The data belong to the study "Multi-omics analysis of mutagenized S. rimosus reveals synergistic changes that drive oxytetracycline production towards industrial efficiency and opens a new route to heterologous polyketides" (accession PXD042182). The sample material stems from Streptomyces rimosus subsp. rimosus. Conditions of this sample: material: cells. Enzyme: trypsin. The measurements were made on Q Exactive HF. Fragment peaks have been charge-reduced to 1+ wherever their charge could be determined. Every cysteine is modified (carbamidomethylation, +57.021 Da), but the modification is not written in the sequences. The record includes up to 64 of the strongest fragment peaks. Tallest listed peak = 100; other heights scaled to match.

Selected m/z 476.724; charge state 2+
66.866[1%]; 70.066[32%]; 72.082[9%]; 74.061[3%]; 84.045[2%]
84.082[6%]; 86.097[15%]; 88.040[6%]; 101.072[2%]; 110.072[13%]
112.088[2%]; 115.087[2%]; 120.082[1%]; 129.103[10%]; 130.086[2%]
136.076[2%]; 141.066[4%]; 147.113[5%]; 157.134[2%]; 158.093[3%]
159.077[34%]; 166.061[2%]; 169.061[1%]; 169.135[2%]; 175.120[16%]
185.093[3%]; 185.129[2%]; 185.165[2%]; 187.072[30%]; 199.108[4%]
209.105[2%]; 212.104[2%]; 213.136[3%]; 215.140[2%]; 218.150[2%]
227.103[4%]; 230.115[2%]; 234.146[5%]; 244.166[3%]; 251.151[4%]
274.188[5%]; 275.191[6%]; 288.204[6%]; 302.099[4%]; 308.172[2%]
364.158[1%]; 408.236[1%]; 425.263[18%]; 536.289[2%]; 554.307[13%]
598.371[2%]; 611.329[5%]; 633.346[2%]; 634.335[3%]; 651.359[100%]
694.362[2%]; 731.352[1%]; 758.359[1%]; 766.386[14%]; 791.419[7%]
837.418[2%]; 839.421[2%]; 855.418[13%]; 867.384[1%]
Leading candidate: DADPEHLR
ID confidence: 0.90
PTMs: none
Molecular formula: C39H61N13O15
Calculated mass: 951.4410 Da
Share of listed intensity explained: 71%
Backbone bonds with an ion: 7 of 7
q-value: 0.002
Protein match: Phosphoenolpyruvate carboxylase (ppc, A0ABY3Z4W4)
Protein's organism: Streptomyces rimosus
Neutral mass: 951.433 Da
Residues the ladder does not order: none
What each peak is: {"70.066": "imm P", "84.045": "imm E-18", "86.097": "imm L/I", "88.040": "a1", "110.072": "imm H", "112.088": "imm R-17", "158.093": "y1-17", "159.077": "a2", "169.061": "b2-18", "175.120": "y1", "187.072": "b2", "199.108": "PE-28 internal", "227.103": "PE internal", "251.151": "HL internal", "288.204": "y2", "302.099": "b3", "408.236": "y3-17", "425.263": "y3", "554.307": "y4", "633.346": "y5-18", "634.335": "y5-17", "651.359": "y5", "766.386": "y6", "837.418": "y7"}